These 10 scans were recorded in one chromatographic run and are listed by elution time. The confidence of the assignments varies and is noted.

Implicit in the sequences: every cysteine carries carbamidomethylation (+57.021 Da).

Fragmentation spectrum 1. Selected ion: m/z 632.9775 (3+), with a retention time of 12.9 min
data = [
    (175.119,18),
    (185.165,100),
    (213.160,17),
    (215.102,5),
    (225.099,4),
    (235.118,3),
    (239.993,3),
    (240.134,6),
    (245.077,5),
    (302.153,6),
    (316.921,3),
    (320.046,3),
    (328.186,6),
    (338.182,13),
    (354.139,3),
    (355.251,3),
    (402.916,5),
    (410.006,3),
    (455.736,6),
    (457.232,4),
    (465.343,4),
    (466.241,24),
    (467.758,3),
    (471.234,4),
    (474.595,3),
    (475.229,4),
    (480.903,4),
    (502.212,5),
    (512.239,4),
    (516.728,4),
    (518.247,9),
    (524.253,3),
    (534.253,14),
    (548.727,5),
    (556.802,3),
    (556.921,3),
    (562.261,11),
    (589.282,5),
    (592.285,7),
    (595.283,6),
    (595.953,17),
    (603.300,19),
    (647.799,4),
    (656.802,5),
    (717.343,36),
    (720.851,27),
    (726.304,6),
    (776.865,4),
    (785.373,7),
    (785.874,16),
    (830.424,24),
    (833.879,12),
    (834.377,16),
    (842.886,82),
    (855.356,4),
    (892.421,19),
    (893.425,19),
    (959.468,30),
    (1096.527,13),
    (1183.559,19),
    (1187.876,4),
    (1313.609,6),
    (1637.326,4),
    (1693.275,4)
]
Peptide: IVDEKESHELNHQYR
Certainty: very high
Calculated mass: 1895.9126 Da | Mass error: -1.0 ppm | Precursor neutral mass: 1895.911 Da | Order not fixed by the main ion series: none
Ions assigned: 185.165 -> a2, 842.886 -> y13(2+), 717.343 -> y5, 959.468 -> y7, 720.851 -> y11(2+), 466.241 -> y3, 830.424 -> y6, 1183.559 -> y9, 603.300 -> y4, 892.421 -> y14(2+), 175.119 -> y1, 213.160 -> b2, 834.377 -> y13-17(2+), 534.253 -> b9(2+), 1096.527 -> y8, 338.182 -> y2, 833.879 -> y13-18(2+), 562.261 -> y13(3+), 592.285 -> y9(2+), 785.373 -> y12(2+), 302.153 -> y4(2+), 595.283 -> y14(3+), 328.186 -> b3, 502.212 -> internal DEKE, 245.077 -> internal DE, 656.802 -> y10(2+), 215.102 -> internal VD, 776.865 -> y12-17(2+), 647.799 -> y10-18(2+), 225.099 -> internal SH, 471.234 -> y7-18(2+), 457.232 -> b4, 354.139 -> internal ESH

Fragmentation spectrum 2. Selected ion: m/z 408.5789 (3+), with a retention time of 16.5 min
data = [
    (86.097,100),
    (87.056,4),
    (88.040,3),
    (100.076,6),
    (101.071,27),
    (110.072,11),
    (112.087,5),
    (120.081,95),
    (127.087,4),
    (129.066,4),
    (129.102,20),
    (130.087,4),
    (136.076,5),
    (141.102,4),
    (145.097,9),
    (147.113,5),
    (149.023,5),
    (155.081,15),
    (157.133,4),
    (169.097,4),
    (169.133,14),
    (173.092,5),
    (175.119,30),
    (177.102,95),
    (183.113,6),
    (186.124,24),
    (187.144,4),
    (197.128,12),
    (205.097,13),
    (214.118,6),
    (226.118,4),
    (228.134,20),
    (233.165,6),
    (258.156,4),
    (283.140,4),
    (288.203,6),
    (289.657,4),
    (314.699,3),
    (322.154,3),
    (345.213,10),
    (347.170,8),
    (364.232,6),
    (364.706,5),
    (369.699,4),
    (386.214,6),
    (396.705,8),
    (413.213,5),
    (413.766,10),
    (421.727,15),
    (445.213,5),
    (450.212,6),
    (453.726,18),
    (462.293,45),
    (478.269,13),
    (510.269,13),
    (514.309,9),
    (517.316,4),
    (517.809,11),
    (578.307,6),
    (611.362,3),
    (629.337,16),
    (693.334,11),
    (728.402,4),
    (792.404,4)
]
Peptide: ATQPVVSPLRR
Certainty: very high
Calculated mass: 1222.7146 Da | Mass error: +0.2 ppm | Precursor neutral mass: 1222.715 Da | Order not fixed by the main ion series: A1-T2, S7-R10
Ions assigned: 86.097 -> imm. L/I, 462.293 -> y8(2+), 175.119 -> y1, 101.071 -> imm. Q, 155.081 -> b2-18, 517.809 -> y9-17(2+), 413.766 -> y7(2+), 145.097 -> a2, 364.232 -> y6(2+), 112.087 -> imm. R-17, 173.092 -> b2, 517.316 -> y9-18(2+), 283.140 -> b3-18, 611.362 -> y5-17, 314.699 -> y5(2+)
Likely interfering peptide: GFINVDKQM(ox)R, 3+, precursor 408.54. Ions: 205.097 -> b2, 322.154 -> y2, 450.212 -> y3, 578.307 -> y4, 693.334 -> y5, 792.404 -> y6

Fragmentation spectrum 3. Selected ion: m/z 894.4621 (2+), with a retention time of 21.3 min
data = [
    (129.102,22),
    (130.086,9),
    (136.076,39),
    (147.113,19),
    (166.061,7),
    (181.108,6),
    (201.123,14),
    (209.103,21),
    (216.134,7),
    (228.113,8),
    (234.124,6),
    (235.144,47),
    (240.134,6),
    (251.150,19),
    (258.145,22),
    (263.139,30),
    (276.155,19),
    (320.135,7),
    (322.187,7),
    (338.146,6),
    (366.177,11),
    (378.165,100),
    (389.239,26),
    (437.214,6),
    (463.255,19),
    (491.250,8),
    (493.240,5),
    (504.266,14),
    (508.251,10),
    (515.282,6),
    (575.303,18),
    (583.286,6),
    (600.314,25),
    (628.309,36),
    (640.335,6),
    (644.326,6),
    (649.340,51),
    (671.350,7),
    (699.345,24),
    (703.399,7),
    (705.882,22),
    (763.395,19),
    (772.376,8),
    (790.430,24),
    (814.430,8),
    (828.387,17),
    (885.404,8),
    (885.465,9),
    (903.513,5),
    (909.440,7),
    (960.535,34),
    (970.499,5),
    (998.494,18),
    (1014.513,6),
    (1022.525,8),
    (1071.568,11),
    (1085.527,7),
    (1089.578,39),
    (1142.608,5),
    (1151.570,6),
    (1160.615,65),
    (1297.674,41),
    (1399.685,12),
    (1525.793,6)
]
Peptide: YVDIHAEGISKADLEK
Certainty: very high
Calculated mass: 1786.9101 Da | Mass error: -0.3 ppm | Precursor neutral mass: 1786.910 Da | Order not fixed by the main ion series: Y1-V2
Ions assigned: 378.165 -> b3, 1160.615 -> y11, 649.340 -> y12(2+), 235.144 -> a2, 1297.674 -> y12, 136.076 -> imm. Y, 1089.578 -> y10, 628.309 -> b5, 960.535 -> y9, 263.139 -> b2, 389.239 -> y3, 600.314 -> a5, 699.345 -> b6, 790.430 -> y7, 705.882 -> y13(2+), 258.145 -> y2-18, 129.102 -> y1-18, 209.103 -> internal HA, 463.255 -> a4, 276.155 -> y2, 147.113 -> y1, 251.150 -> internal IH, 763.395 -> y14(2+), 998.494 -> b9, 575.303 -> y5, 828.387 -> b7, 504.266 -> y4, 201.123 -> internal IS, 1399.685 -> b13, 366.177 -> internal DIH, 1071.568 -> y10-18, 130.086 -> y1-17, 885.465 -> parent-18(2+), 885.404 -> b8, 491.250 -> b4, 322.187 -> internal IHA, 703.399 -> y6, 216.134 -> internal SK, 671.350 -> a6, 1085.527 -> b10, 320.135 -> internal HAE-18, 640.335 -> y12-18(2+), 437.214 -> internal DIHA, 338.146 -> internal HAE, 181.108 -> internal HA-28, 1525.793 -> y14, 1142.608 -> y11-18, 903.513 -> y8, 970.499 -> a9

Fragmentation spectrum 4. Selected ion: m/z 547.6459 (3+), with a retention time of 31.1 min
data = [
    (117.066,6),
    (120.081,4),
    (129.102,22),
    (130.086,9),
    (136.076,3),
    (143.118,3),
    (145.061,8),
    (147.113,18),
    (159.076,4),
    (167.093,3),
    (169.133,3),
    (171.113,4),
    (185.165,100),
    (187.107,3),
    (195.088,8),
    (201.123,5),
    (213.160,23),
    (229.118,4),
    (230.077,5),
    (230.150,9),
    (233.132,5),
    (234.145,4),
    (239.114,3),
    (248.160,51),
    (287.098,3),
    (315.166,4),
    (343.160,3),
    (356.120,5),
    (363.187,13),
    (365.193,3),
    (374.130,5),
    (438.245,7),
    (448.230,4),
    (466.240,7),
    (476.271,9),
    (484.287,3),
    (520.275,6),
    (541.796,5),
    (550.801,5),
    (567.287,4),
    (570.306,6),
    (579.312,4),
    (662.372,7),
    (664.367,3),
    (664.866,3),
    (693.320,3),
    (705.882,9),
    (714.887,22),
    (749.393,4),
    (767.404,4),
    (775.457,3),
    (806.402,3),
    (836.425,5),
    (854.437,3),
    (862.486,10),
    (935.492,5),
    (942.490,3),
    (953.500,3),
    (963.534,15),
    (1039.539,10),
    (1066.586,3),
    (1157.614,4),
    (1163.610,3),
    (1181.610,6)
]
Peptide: VITGLGHTSLSVLDTK
Certainty: very high
Calculated mass: 1639.9145 Da | Mass error: +0.8 ppm | Precursor neutral mass: 1639.916 Da | Order not fixed by the main ion series: V1-I2, G4-L5
Ions assigned: 185.165 -> a2, 248.160 -> y2, 213.160 -> b2, 714.887 -> y14(2+), 129.102 -> y1-18, 147.113 -> y1, 963.534 -> y9, 363.187 -> y3, 862.486 -> y8, 130.086 -> y1-17, 705.882 -> y14-18(2+), 476.271 -> y4, 230.150 -> y2-18, 195.088 -> internal GH, 662.372 -> y6, 570.306 -> y11-18(2+), 201.123 -> internal SL, 550.801 -> y10(2+), 541.796 -> y10-18(2+), 171.113 -> internal GL, 1157.614 -> y11, 579.312 -> y11(2+), 229.118 -> internal LD, 159.076 -> internal TG, 167.093 -> internal GH-28, 664.866 -> y13(2+) isotope, 1066.586 -> b11, 664.367 -> y13(2+), 239.114 -> internal HT, 775.457 -> y7, 187.107 -> internal SV, 365.193 -> internal GLGH, 143.118 -> internal GL-28
Likely interfering peptide: SGGGDILPTELDHISK, 3+, precursor 546.95. Ions: 145.061 -> b2, 234.145 -> y2, 374.130 -> b5, 484.287 -> y4, 942.490 -> y8, 1039.539 -> y9

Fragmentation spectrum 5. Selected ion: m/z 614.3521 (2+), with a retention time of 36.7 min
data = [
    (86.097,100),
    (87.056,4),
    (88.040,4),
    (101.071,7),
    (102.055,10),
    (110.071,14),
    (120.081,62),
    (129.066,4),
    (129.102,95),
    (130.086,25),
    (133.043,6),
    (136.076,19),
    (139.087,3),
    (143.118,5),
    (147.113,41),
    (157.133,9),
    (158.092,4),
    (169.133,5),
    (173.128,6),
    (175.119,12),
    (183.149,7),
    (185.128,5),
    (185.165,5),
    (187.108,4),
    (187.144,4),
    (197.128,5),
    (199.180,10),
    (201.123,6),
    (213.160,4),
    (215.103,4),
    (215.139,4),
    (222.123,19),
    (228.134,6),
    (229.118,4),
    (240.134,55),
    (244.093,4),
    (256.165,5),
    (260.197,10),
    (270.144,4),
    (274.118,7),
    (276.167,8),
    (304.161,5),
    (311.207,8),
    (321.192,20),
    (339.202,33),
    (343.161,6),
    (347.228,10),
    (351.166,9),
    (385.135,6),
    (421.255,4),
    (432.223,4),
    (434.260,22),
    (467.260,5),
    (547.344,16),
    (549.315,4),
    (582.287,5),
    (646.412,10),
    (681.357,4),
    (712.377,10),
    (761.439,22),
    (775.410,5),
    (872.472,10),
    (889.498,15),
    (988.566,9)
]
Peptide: (pyro)-QKVQDVLSSLK
Certainty: very high
Calculated mass: 1226.6871 Da | Mass error: +2.1 ppm | Precursor neutral mass: 1226.690 Da | Order not fixed by the main ion series: Q1-K2
Ions assigned: 86.097 -> imm. L/I, 129.102 -> y1-18, 240.134 -> b2, 147.113 -> y1, 339.202 -> b3, 130.086 -> y1-17, 761.439 -> y7, 434.260 -> y4, 321.192 -> b3-18, 222.123 -> b2-18, 547.344 -> y5, 889.498 -> y8, 646.412 -> y6, 347.228 -> y3, 260.197 -> y2, 872.472 -> y8-17, 988.566 -> y9, 311.207 -> a3, 101.071 -> imm. Q, 343.161 -> internal VQD, 173.128 -> internal LS-28, 228.134 -> internal VQ, 201.123 -> internal LS, 582.287 -> b5, 185.165 -> internal VL-28, 467.260 -> b4, 187.108 -> internal DV-28, 213.160 -> internal VL, 88.040 -> imm. D, 681.357 -> b6, 244.093 -> internal QD, 215.103 -> internal DV

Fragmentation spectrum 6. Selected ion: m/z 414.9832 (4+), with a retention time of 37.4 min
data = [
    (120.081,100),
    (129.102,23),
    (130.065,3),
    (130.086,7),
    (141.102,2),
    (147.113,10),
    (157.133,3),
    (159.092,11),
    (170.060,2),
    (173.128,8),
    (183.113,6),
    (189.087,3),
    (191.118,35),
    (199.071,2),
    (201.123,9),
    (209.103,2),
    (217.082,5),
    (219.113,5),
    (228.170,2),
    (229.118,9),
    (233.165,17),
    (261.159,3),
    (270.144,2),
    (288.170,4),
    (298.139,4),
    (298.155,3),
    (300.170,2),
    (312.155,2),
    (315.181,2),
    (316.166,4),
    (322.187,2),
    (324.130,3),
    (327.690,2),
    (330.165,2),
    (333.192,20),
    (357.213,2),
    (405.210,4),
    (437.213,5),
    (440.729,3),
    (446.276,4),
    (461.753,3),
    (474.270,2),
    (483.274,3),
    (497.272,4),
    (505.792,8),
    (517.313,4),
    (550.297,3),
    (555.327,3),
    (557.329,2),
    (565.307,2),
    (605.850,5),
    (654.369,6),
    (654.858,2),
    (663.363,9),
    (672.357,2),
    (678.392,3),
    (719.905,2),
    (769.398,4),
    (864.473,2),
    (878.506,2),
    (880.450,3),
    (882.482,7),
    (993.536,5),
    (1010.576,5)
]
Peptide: AFLDTVKLDHAIWK
Certainty: very high
Calculated mass: 1655.9035 Da | Mass error: +0.1 ppm | Precursor neutral mass: 1655.904 Da | Order not fixed by the main ion series: A1-F2
Ions assigned: 120.081 -> imm. F, 191.118 -> a2, 129.102 -> y1-18, 333.192 -> y2, 233.165 -> internal FL-28, 159.092 -> imm. W, 147.113 -> y1, 201.123 -> internal TV, 663.363 -> y11(2+), 229.118 -> internal LD, 505.792 -> y8(2+), 173.128 -> internal TV-28, 882.482 -> y7, 130.086 -> y1-17, 183.113 -> internal TV-18, 654.369 -> y5, 437.213 -> internal LDHA, 1010.576 -> y8, 219.113 -> b2, 605.850 -> y10(2+), 217.082 -> internal DT, 517.313 -> y4, 446.276 -> y3, 769.398 -> y6, 316.166 -> y2-17, 189.087 -> internal DT-28, 261.159 -> internal FL, 324.130 -> internal DHA, 555.327 -> y9(2+), 330.165 -> internal LDT, 315.181 -> y2-18, 312.155 -> internal LDT-18, 327.690 -> y5(2+), 864.473 -> y7-18, 209.103 -> internal HA, 228.170 -> internal VK, 322.187 -> internal HAI, 357.213 -> internal KLD, 719.905 -> y12(2+), 199.071 -> internal DT-18, 300.170 -> internal IW

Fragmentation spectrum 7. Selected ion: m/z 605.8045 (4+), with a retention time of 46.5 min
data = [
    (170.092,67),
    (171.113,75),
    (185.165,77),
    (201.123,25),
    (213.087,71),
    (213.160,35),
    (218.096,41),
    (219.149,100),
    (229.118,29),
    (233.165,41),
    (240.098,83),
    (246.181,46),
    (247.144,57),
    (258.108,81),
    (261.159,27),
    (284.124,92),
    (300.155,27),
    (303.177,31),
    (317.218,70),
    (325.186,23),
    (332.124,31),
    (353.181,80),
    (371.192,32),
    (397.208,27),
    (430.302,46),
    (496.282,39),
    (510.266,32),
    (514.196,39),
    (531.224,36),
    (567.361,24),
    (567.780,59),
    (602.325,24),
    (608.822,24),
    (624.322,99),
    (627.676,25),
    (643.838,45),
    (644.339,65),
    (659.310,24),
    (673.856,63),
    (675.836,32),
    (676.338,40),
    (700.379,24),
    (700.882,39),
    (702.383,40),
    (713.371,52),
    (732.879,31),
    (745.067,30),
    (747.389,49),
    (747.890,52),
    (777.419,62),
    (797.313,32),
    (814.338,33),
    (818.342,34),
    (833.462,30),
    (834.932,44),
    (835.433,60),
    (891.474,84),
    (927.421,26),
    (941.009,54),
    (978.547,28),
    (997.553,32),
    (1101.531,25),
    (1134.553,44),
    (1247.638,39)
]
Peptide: NMNGLPDALFVIDADHEHIAVK isolated at M+1
Certainty: high
Calculated mass: 2418.2002 Da | Precursor neutral mass: 2419.189 Da (M+1 peak) | Order not fixed by the main ion series: N1-L9, A14-D15, H16-E17, V21-K22
Ions assigned: 624.322 -> y11(2+), 284.124 -> internal PDA, 317.218 -> y3, 673.856 -> y12(2+), 567.780 -> y10(2+), 747.890 -> y13(2+) isotope, 747.389 -> y13(2+), 430.302 -> y4, 246.181 -> y2, 1134.553 -> y10, 218.096 -> a2, 1247.638 -> y11, 510.266 -> y9(2+), 833.462 -> y7, 397.208 -> internal LPDA, 300.155 -> internal DAL, 567.361 -> y5

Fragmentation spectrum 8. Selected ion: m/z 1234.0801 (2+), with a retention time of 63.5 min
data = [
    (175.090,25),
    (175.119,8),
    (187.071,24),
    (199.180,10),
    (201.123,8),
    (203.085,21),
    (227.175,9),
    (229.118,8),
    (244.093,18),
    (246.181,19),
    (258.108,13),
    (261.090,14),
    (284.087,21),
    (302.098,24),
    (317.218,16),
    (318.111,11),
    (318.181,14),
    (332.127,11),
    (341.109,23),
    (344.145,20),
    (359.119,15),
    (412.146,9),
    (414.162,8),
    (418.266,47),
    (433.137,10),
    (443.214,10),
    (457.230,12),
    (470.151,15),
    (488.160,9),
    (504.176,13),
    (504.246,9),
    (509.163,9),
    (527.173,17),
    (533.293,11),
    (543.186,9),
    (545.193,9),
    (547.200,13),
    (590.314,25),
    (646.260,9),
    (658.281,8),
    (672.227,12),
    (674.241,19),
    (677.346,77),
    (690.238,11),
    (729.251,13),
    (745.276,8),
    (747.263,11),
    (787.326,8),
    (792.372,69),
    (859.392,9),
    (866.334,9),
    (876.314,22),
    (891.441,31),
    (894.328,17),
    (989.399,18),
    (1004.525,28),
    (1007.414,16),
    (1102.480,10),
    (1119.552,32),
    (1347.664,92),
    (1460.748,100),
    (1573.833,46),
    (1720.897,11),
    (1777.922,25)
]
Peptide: AMEGDGEGFIIIDDLVDSGDTAVK
Certainty: very high
Calculated mass: 2466.1472 Da | Mass error: -0.6 ppm | Precursor neutral mass: 2466.146 Da | Order not fixed by the main ion series: A1-M2, G4-D5, G6-E7, I12-D13, V23-K24
Ions assigned: 1460.748 -> y14, 1347.664 -> y13, 677.346 -> y7, 792.372 -> y8, 418.266 -> y4, 1573.833 -> y15, 1119.552 -> y11, 891.441 -> y9, 1004.525 -> y10, 1777.922 -> y17, 175.090 -> a2, 590.314 -> y6, 302.098 -> internal EGD, 187.071 -> internal EG, 876.314 -> b9-18, 203.085 -> b2, 284.087 -> internal EGD-18, 344.145 -> internal IDD, 246.181 -> y2, 989.399 -> b10-18, 244.093 -> internal GEG, 894.328 -> b9, 317.218 -> y3, 1007.414 -> b10, 359.119 -> internal EGDG, 318.181 -> internal GFI, 261.090 -> internal ME, 729.251 -> b8-18, 504.176 -> b5, 457.230 -> internal IIDD, 672.227 -> b7-18, 690.238 -> b7, 1720.897 -> y16, 318.111 -> internal MEG, 533.293 -> y5, 332.127 -> b3, 747.263 -> b8, 443.214 -> internal DDLV, 433.137 -> internal MEGD, 1102.480 -> b11-18, 199.180 -> internal II-28, 866.334 -> a9, 543.186 -> b6-18, 227.175 -> internal II, 201.123 -> internal ID-28, 229.118 -> internal ID

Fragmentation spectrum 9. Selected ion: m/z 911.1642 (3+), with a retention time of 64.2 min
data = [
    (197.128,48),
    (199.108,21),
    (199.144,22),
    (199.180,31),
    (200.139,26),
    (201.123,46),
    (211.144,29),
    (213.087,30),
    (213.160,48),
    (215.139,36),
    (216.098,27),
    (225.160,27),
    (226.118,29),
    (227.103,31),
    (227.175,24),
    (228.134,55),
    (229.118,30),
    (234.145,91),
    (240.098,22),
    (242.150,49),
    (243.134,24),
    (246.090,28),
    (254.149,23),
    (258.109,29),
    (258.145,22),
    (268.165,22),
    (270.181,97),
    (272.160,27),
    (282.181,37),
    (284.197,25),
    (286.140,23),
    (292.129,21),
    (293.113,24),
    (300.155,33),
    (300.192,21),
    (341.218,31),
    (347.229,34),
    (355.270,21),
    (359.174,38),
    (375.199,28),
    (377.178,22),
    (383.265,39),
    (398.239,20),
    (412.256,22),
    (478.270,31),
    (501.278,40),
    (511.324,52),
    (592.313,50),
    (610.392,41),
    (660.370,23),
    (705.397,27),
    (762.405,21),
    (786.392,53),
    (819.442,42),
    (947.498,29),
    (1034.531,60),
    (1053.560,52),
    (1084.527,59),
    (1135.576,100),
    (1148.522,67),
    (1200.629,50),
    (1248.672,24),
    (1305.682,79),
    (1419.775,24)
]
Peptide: VAVIQVGEEQFLIGITSQNINMLSK
Certainty: very high
Calculated mass: 2730.4626 Da | Mass error: +3.0 ppm | Precursor neutral mass: 2730.471 Da | Order not fixed by the main ion series: V1-V3, G7-Q10, S24-K25
Ions assigned: 1135.576 -> y10, 270.181 -> b3, 234.145 -> y2, 1305.682 -> y12, 1034.531 -> y9, 511.324 -> b5, 1053.560 -> b10, 592.313 -> y5, 1200.629 -> b11, 819.442 -> y7, 610.392 -> b6, 383.265 -> b4, 359.174 -> internal INM, 347.229 -> y3, 341.218 -> internal VIQ, 478.270 -> y4, 947.498 -> y8, 705.397 -> y6, 272.160 -> internal GIT, 284.197 -> internal AVI, 1248.672 -> y11, 286.140 -> internal VGE, 254.149 -> internal GIT-18, 412.256 -> internal AVIQ, 355.270 -> a4, 398.239 -> internal IQVG

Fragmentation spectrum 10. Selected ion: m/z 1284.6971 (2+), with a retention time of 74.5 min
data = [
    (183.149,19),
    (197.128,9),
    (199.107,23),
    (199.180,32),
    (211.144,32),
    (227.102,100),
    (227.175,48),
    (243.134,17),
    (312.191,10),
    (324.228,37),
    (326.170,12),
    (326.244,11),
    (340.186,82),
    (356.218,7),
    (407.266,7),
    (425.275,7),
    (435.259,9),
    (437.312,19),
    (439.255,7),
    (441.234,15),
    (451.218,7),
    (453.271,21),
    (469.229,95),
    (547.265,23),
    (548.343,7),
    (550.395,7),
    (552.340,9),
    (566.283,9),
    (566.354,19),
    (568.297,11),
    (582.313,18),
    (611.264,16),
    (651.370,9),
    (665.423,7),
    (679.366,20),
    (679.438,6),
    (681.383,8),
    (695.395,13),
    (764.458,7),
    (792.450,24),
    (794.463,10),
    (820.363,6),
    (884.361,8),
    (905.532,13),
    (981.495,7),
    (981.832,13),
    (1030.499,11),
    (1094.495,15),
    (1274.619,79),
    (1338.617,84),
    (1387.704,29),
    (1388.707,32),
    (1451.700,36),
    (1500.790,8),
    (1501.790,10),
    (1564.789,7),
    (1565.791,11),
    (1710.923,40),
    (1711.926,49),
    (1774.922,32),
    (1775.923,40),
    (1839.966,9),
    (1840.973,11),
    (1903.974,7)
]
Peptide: LIVPEIEPLILPFPISADM(ox)SAMR
Certainty: low
Also possible: LIVPEIEPLILPFPISADMSAM(ox)R, low
Same sequence; the site is what is uncertain.
Precursor neutral mass: 2567.380 Da
Ions assigned for the leading candidate: 469.229 -> internal PEIE, 1338.617 -> y12, 340.186 -> internal PEI, 1274.619 -> y12-64, 1711.926 -> y16-64 isotope, 227.175 -> b2, 1710.923 -> y16-64, 1775.923 -> y16 isotope, 324.228 -> internal PLI, 1451.700 -> y13, 199.180 -> a2, 1774.922 -> y16, 1388.707 -> y13-64 isotope, 1387.704 -> y13-64, 547.265 -> y5-64, 453.271 -> internal IEPL, 679.366 -> internal PEIEPL, 437.312 -> internal PLIL, 611.264 -> y5, 1094.495 -> y10, 326.170 -> internal VPE, 1565.791 -> y14 isotope, 1030.499 -> y10-64, 1840.973 -> y17-64 isotope, 326.244 -> b3, 794.463 -> b7, 1501.790 -> y14-64 isotope, 566.283 -> internal PEIEP, 1839.966 -> y17-64, 552.340 -> b5, 884.361 -> y8, 1500.790 -> y14-64, 1903.974 -> y17, 1564.789 -> y14, 665.423 -> b6, 439.255 -> internal IVPE, 820.363 -> y8-64

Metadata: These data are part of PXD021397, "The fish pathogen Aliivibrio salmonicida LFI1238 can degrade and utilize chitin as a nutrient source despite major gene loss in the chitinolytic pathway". The analysed material came from Aliivibrio salmonicida LFI1238. Sample details: strain: LFI1238; medium: minimal medium with 1% beta-chitin as sole carbon source; time: mid-exponential phase. Enzyme used for proteolysis: trypsin. Data were collected with HCD fragmentation on Q Exactive.